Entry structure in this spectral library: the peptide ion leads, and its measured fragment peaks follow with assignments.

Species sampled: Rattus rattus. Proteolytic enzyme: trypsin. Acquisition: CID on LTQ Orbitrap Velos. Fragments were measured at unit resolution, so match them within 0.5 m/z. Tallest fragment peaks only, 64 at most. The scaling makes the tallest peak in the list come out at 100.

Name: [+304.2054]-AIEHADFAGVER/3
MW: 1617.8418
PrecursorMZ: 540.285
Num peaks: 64
175.13 8 y1
201.19 9
219.24 7
221.22 8
249.18 8
267.22 6
304.34 6 y2
305.31 8
364.29 9
376.36 39 b1
378.41 94 b4²⁺
413.93 26 b5²⁺
418.40 39
419.41 6
451.39 67
452.40 12
460.31 32 y4
461.34 15
462.44 7
471.44 84 b6²⁺
472.27 7
483.43 6
489.39 36 b2
490.36 8 b2 M+1
501.49 36 y9²⁺
503.39 10
511.48 7
514.37 7 y5-NH3
544.89 15 b7²⁺
548.37 29
549.39 7
562.37 7
576.47 11
580.44 50 b8²⁺
581.38 11
584.95 11
590.40 6 a3
609.03 16 b9²⁺
617.44 6
618.40 100 b3
619.39 23 b3 M+1
634.36 17
635.39 7
657.78 10
658.57 11 b10²⁺
661.52 14
662.51 7
678.42 55 y6
679.43 18 y6 M+1
701.05 11
721.49 10
722.64 6
727.56 10
728.61 10
755.45 8 b4
774.59 26
775.57 9
778.51 6
793.44 67 y7
794.44 34 y7 M+1
864.46 52 y8
865.47 24 y8 M+1
892.55 13
893.50 6
Probability correct: 99%

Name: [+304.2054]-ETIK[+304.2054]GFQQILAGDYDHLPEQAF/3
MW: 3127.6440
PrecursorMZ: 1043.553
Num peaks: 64
355.17 11
426.36 21
434.34 10 b1
573.42 10
591.29 44 y5
592.41 11 y5 M+1
704.39 10 y6
707.22 16 b7²⁺
770.89 34 b8²⁺
771.53 21
772.48 17
785.61 10
809.35 20 b16³⁺
827.52 35 b9²⁺
828.34 18
847.21 17
884.09 38 b10²⁺
885.46 17
919.85 43 b11²⁺
948.48 11 b12²⁺
949.26 11
955.60 11
965.16 52 b20³⁺
988.70 50 b21³⁺
989.39 15
998.62 11
1005.57 29 b13²⁺
1006.35 34
1007.86 13
1008.82 12
1084.55 16
1085.57 18
1086.95 11 b14²⁺
1119.66 13 y9 or b5-H2O
1143.32 10
1144.82 71 b15²⁺
1145.73 19
1191.09 13
1194.96 10
1199.37 17
1213.01 48 b16²⁺
1213.66 56
1214.37 22
1247.44 10
1255.85 23
1257.14 14
1261.04 14
1268.98 10
1269.94 100 b17²⁺
1270.67 35
1284.86 12 b6
1291.50 24 y11
1292.56 15 y11 M+1
1314.45 10
1348.66 21 y21²⁺
1362.77 15 y12
1383.63 10
1404.36 10
1412.95 25 b7
1413.65 15
1455.88 15
1475.62 21 y13
1476.57 11 y13 M+1
1513.99 10
Probability correct: 99%